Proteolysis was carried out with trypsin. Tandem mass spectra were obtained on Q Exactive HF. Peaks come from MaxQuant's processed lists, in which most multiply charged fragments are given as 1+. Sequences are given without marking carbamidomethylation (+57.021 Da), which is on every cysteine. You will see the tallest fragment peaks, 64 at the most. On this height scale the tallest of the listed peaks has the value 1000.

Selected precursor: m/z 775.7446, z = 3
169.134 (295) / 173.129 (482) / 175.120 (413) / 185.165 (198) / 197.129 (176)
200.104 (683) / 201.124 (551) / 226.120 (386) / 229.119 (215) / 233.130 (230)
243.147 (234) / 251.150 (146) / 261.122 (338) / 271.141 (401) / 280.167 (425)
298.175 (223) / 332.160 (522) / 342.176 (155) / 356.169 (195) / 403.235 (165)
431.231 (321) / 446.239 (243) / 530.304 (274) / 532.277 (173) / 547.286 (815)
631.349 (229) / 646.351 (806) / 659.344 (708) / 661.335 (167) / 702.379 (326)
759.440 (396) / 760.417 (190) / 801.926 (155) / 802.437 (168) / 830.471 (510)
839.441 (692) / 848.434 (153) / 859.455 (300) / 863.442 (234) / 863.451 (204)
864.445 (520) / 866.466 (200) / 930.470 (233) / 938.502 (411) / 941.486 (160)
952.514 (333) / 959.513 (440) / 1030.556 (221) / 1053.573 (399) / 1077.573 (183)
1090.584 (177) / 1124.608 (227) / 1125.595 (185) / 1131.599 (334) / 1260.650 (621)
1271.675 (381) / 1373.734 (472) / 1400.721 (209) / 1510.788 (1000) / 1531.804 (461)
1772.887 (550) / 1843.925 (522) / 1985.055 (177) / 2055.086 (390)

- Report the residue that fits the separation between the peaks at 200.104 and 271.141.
  For a gap of 71.037, the match is alanine (A), with residue mass 71.037.

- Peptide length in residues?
  Residue count: 23.

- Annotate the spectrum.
  175.12 is y1 +R | 446.24 is y4 +AAE | 547.29 is y5 +T | 646.35 is y6 +V | 759.44 is y7 +L | 830.47 is y8 +A | 959.51 is y9 +E | 1030.56 is y10 +A | 1131.60 is y11 +T | 1260.65 is y12 +E | 1373.73 is y13 +L | 1510.79 is y14 +H | 2055.09 is y19 | 200.10 is b3 +AGA | 271.14 is b4 +A | 342.18 is b5 +A | 952.51 is b10 | 1090.58 is y21-NH3^2 | 243.15 is a4

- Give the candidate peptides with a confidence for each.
  AGAAAFNVIHLETAEALVTAAER
Conf.: 0.99

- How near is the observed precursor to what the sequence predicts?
  Theoretical m/z 775.7448; mass error -0.2 ppm.

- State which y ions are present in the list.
  y1, y4, y5, y6, y7, y8, y9, y10, y11, y12, y13, y14 and y19.

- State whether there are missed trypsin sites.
  No.

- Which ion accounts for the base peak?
  You are looking at y14 at m/z 1510.788, which corresponds to the last 14 residues (HLETAEALVTAAER), charge 1+.